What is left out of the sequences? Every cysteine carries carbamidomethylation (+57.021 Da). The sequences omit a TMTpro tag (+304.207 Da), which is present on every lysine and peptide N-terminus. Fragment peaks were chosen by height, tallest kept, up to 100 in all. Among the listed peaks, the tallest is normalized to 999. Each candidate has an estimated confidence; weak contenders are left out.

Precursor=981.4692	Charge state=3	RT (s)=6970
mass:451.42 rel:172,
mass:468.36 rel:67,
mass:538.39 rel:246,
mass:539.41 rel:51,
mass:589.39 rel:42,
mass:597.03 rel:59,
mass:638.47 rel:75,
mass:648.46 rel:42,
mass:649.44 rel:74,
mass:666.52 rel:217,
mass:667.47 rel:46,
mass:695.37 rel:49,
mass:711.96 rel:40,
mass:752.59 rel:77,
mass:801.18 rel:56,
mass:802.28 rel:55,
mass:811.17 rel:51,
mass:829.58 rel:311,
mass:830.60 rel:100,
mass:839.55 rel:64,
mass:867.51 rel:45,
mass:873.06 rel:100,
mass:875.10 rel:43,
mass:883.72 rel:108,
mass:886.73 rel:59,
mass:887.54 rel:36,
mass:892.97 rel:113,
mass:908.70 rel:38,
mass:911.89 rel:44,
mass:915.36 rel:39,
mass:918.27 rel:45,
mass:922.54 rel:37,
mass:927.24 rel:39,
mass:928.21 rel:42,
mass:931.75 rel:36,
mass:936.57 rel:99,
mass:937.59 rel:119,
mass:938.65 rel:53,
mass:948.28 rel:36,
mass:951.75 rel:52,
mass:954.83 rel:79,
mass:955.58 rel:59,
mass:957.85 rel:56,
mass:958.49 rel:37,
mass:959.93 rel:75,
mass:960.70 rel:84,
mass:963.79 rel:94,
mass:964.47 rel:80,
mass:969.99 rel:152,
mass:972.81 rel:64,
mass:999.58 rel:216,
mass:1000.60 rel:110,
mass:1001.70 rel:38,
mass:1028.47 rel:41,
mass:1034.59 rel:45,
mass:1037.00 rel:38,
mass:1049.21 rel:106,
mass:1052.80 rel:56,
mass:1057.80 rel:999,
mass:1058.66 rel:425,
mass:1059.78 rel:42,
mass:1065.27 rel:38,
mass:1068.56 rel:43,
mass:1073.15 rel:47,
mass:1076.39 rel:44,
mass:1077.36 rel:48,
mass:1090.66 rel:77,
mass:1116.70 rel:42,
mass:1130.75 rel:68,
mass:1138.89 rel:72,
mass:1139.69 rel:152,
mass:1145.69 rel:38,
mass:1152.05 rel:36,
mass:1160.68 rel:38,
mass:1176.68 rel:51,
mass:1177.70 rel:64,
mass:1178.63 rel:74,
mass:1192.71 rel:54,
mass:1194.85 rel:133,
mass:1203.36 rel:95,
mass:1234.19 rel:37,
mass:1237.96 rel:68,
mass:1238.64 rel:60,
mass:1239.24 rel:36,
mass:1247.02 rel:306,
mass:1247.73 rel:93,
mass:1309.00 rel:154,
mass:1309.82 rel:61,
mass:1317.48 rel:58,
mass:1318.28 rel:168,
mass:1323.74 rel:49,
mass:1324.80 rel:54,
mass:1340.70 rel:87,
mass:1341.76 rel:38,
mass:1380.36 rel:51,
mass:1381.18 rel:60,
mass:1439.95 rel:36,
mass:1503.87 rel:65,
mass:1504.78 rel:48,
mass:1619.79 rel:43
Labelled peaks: 451.42 y1 +K | 538.39 y2 +S | 666.52 y3 +Q | 829.58 y4 +Y | 1090.66 y6 +NF | 1177.70 y7 +S | 1324.80 y8 +F | 468.36 b1 +Y | 638.47 b3 +GL | 839.55 b6 +GGS | 999.58 b7 +C | 1340.70 b10 +PDE | 1503.87 b11 +Y | 883.72 b13++ +DF | 1057.80 b16++ +SNF | 1203.36 b18++ +YQ | 1247.02 b19++ +S | 648.46 y3-H2O | 649.44 y3-NH3 | 1160.68 y7-NH3 | 539.41 y2 iso1 | 830.60 y4 iso1 | 1000.60 b7 iso1 | 1341.76 b10 iso1 | 1504.78 b11 iso1
Proposed peptide: YGLGGSCPDEYDFSNFYQSK (secure)
Modifications: only the fixed ones; Theoretical neutral mass: 2941.3726 Da; Error: +4.5 ppm; Cleavages seen: 13 of 19; Protein: Coiled-coil domain-containing protein 138 (CCDC138, Q96M89); Residues: 22-41; Species: Homo sapiens; Precursor neutral mass: 2941.386 Da; Stretches of unproven order: G2-L3, G4-S6, P8-E10, N15-F16

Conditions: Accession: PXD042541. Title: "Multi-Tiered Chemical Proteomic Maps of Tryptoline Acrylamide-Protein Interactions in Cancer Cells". This sample is of Homo sapiens origin. The study maps protein targets of stereochemically defined, alkyne-tagged tryptoline acrylamide electrophiles (stereoprobes) in human cancer cells. It combines protein-directed and cysteine-directed activity-based protein profiling of compound-treated cells. Each run appears to combine several compound treatments in one multiplexed sample. Conditions of this sample: strain: Ramos; material: cells. enzyme=trypsin. These are CID spectra. MS2 resolution: low (0.5 m/z tolerance).